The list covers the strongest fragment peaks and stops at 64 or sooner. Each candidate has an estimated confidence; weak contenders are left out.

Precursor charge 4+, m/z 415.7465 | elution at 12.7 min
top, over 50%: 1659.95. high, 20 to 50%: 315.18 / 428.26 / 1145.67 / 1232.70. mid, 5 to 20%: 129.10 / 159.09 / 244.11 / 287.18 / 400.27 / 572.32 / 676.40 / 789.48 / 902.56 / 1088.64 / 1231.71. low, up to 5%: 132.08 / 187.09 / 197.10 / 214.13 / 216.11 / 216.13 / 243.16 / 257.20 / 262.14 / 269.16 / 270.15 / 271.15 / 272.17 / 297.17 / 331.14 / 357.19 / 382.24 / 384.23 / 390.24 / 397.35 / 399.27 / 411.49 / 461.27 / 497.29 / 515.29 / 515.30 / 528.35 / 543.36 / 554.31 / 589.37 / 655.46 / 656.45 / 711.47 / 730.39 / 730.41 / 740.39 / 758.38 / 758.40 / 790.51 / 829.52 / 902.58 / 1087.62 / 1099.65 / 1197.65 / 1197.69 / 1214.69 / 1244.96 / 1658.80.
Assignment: RGTLSGWILSKAKKD - near certain
Modifications: none
Elemental formula: C74H126N22O21
Explained intensity: 83%
Protein match: Calnexin (CANX, P27824)
Protein's organism: Homo sapiens
Neutral mass: 1658.957 Da
Stretches of unproven order: R1-G2, K14-D15
Explained peaks:
parent 1659.95
y11 1232.70
y10 1145.67
b3 315.18
b4 428.26
y8 902.56
y7 789.48
y6 676.40
a4 400.27
y9 1088.64
b6 572.32
W immonium 159.09
internal GW 244.11
a3 287.18
internal GW-CO 216.11
b5 515.29
b7 758.40
b5-H2O 497.29
y2 262.14
internal SGW 331.14
b3-H2O 297.17
parent-NH3 4+ 411.49
b6-H2O 554.31
y4 461.27
y3 390.24
b2 214.13
internal SK 216.13
y5 589.37
a7 730.41
internal GWI 357.19
b7-H2O 740.39
y11-H2O 1214.69
internal KK 257.20
b2-NH3 197.10

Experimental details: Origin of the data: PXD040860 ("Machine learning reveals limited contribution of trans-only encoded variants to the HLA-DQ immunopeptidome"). Source organism: Homo sapiens. Conditions of this sample: run type: fraction series; strain: IHW09061; material: HLA-homozygous B lymphoblastoid cells; medium: RPMI with 15% fetal bovine serum and sodium pyruvate; extract: HLA-DQ-bound peptides (SPVL3 antibody affinity eluate); fraction: RP-HPLC fraction 21. Note that the peptides were measured with no protease digestion. Measurements were performed with TripleTOF 5600 as the instrument.